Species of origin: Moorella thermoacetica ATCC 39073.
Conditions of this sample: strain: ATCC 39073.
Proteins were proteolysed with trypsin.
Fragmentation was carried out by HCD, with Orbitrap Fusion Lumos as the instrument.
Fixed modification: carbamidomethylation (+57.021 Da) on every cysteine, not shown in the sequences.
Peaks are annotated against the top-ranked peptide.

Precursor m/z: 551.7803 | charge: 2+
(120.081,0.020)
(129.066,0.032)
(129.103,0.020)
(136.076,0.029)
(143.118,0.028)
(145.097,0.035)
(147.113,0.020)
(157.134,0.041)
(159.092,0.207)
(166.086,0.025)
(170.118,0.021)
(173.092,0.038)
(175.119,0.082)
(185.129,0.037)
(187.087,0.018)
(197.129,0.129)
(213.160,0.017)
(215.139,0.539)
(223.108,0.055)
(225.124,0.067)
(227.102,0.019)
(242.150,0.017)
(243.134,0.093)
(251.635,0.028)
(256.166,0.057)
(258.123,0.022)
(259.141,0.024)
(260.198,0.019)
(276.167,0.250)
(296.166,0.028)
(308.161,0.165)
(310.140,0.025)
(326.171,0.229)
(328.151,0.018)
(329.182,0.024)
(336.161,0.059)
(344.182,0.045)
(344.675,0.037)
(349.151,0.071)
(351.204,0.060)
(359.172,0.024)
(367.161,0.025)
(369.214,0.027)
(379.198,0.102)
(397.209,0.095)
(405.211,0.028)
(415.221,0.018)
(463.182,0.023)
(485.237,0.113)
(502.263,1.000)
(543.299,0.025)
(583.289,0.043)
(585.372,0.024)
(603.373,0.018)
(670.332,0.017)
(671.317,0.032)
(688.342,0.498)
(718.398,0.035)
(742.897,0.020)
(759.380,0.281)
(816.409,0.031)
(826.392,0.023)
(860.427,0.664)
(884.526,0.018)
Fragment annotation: 145.10: int. TA-CO | 159.09: immonium W | 173.09: int. TA | 175.12: y1+ | 215.14: a2+ | 225.12: b2-H2O+ | 227.10: int. PE | 243.13: b2+ | 251.64: y4++ | 258.12: int. AW | 259.14: y2-NH3+ | 276.17: y2+ | 310.14: int. PET-H2O | 326.17: b3-H2O+ | 328.15: int. PET | 336.16: y5-NH3++ | 344.18: b3+ | 344.68: y5++ | 359.17: int. TAW | 397.21: b4-H2O+ | 405.21: y3+ | 415.22: b4+ | 485.24: y4-NH3+ | 502.26: y4+ | 583.29: b5-H2O+ | 670.33: y5-H2O+ | 671.32: y5-NH3+ | 688.34: y5+ | 759.38: y6+ | 860.43: y7+
Shortlist:
1. EITAWPETR: firm
Modified residues: none; Monoisotopic mass: 1101.5455 Da; Precursor error: +0.5 ppm; Matched intensity: 78%; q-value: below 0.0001; Measured neutral mass: 1101.546 Da